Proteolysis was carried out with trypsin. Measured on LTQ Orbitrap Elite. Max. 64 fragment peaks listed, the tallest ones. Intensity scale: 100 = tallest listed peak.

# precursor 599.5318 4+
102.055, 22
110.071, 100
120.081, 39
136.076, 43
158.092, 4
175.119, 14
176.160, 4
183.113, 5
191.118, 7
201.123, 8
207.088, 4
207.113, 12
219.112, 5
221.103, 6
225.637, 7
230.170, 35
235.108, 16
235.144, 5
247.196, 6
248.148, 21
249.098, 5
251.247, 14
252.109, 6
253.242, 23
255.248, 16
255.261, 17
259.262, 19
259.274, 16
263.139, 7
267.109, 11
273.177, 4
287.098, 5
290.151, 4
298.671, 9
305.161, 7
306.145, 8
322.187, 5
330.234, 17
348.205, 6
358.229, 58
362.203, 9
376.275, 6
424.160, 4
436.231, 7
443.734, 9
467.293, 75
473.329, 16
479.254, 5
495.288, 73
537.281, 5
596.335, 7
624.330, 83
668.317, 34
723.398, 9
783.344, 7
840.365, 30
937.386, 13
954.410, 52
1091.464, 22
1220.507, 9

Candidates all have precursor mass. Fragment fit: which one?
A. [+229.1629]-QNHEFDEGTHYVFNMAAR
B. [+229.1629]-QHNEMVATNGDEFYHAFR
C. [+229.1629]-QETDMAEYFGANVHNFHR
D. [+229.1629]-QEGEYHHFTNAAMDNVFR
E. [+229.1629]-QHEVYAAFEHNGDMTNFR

E
Matched b and y ions: 2 for A, 5 for B, 2 for C, 3 for D and 18 for E.

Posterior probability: 99%
Ion assignments: imm. E = 102.06, imm. H = 110.07, imm. F = 120.08, imm. Y = 136.08, y1-NH3 = 158.09, y1 = 175.12, int(AF-CO) = 191.12, int(YA-CO) = 207.11, int(AF) = 219.11, tag ion = 230.17, int(YA) = 235.11, int(VY-CO) = 235.14, b2 2+ = 248.15, int(HE-H2O) = 249.10, int(HN) = 252.11, int(VY) = 263.14, int(HE) = 267.11, int(NGD) = 287.10, int(AAF) = 290.15, y2-NH3 = 305.16, int(YAA) = 306.15, y2 = 322.19, a1 = 330.23, b1 = 358.23, b4 2+ = 362.20, int(HNGD) = 424.16, y3 = 436.23, b5 2+ = 443.73, a2 = 467.29, b6 2+ = 479.25, b2 = 495.29, y4 = 537.28, a3 = 596.34, b3 = 624.33, y5 = 668.32, b4 = 723.40, y6 = 783.34, y7 = 840.37, y8-NH3 = 937.39, y8 = 954.41, y9 = 1091.46, y10 = 1220.51